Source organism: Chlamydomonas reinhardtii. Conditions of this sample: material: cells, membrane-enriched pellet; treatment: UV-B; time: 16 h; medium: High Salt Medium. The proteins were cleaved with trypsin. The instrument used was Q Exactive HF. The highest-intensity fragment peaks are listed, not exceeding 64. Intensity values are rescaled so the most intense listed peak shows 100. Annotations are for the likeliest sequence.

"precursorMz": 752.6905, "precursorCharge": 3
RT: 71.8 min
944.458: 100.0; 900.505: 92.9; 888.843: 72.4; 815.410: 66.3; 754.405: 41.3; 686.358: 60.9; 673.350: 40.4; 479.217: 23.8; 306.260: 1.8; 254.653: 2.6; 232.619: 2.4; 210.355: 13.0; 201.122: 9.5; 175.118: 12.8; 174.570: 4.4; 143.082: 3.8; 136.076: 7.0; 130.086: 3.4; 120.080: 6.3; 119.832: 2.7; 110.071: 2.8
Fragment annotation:
- internal AA, 143.082
- y1, 175.118
- y5, 686.358
- y6, 815.410
- y7, 944.458
Likeliest peptide: AGASDAEAAAAAAAAAAEEPEVWR
Confidence: weak, 60%
Precursor neutral mass: 2255.050 Da